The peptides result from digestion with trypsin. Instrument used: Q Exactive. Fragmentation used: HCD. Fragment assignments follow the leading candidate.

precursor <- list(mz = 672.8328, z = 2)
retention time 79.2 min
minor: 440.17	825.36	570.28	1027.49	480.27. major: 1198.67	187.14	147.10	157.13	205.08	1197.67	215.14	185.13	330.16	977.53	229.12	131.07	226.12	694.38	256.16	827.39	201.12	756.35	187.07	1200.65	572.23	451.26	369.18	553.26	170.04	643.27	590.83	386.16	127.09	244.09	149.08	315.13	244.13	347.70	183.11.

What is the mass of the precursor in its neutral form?
1343.651 Da, obtained as 2 × (m/z − 1.00728).

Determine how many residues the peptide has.
The peptide has 14 residues.

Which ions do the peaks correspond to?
{"a2": 157.13, "b2": 185.13, "y2-H2O": 187.07, "y2": 205.08, "b3": 256.16, "int. ANE": 315.13, "int. TLD": 330.16, "int. AANE": 386.16, "b6-NH3": 553.26, "b6": 570.28, "b8": 756.35, "b9": 827.39, "b11": 1027.49}

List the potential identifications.
AIAANEADAVTLDA (prob. 99%)

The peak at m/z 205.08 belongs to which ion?
m/z 205.08 is identified as y2, representing the last 2 residues (DA), charge 1+.